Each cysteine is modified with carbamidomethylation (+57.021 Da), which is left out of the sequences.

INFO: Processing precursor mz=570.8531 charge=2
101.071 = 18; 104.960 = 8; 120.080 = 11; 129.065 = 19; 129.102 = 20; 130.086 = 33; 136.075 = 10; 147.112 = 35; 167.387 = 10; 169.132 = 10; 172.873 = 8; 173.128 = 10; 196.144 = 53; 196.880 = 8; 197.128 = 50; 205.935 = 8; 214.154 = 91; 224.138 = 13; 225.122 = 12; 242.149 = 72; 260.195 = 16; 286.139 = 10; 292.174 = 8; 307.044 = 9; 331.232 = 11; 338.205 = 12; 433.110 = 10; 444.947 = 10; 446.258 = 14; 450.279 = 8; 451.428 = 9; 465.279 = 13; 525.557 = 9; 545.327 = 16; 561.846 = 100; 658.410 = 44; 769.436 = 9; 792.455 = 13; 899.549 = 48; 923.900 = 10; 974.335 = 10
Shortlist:
  QILQIVDALK [99%]
Modified residues: none
Formula: C52H93N13O15
Precursor mass error: +0.2 ppm
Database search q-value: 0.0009
From protein: non-specific serine/threonine protein kinase (Bm2677, A0A0I9N9W0)
Protein positions: 258-267
Ions assigned:
147.112: y1
260.195: y2
331.232: y3
446.258: y4
545.327: y5
658.410: y6
899.549: y8
450.279: y8++
242.149: b2
129.102: y1-H2O
130.086: y1-NH3
769.436: y7-NH3
224.138: b2-H2O
225.122: b2-NH3
338.205: b3-NH3
465.279: b4-H2O
792.455: b7-H2O
101.071: a1
214.154: a2
561.846: prec-H2O++
286.139: internal VDA

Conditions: Sampled organism(s): Brugia malayi. Recorded for this sample: material: whole worms; time: adult female; treatment: PNGase F deglycosylation in 18O water; extract: total tryptic peptides (no enrichment). Digestion was done with trypsin. Fragment spectra were generated by HCD and measured on Q Exactive.